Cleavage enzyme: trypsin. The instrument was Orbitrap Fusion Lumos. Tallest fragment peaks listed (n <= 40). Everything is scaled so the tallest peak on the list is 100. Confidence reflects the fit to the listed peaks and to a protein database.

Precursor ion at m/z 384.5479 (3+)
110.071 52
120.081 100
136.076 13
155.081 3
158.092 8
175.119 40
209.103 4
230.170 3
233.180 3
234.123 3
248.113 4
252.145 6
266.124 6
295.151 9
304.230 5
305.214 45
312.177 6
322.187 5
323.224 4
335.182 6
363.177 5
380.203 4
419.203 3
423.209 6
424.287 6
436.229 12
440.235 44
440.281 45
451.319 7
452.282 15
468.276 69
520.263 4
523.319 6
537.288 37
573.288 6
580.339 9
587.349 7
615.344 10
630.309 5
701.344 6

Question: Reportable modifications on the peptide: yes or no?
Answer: Yes. Mods: a TMTpro tag on the N-terminus.

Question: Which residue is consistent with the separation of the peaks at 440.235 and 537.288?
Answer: For a gap of 97.053, the match is proline (P), with residue mass 97.053.

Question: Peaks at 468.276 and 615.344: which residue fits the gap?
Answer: The spacing comes out at 147.068. That corresponds to phenylalanine (F), residue mass 147.068.

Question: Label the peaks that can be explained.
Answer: imm. H at 110.071 | imm. F at 120.081 | imm. Y at 136.076 | PG internal at 155.081 | y1-17 at 158.092 | y1 at 175.119 | AH internal at 209.103 | GAH internal at 266.124 | y2-17 at 295.151 | tag ion at 305.214 | y2 at 312.177 | PGAH internal at 363.177 | y4-17 at 423.209 | y4 at 440.235 | a1 at 440.281 | b1 at 468.276 | y5-17 at 520.263 | y5 at 537.288 | a2 at 587.349 | b2 at 615.344

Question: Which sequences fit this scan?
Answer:
  [TMTpro]-YFPGAHR (98%)

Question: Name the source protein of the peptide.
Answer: Cytochrome P450 2B10 (Cyp2b10, P12791), residues 226 to 232; number of other genes with the same peptide: 1.

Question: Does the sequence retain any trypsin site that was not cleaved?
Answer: Missed sites: 0.

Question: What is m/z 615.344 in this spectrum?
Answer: The peak at m/z 615.344 belongs to b2, i.e. the first 2 residues (YF), charge 1+.

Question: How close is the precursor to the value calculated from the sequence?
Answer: Calc. m/z 384.5475, error +0.9 ppm.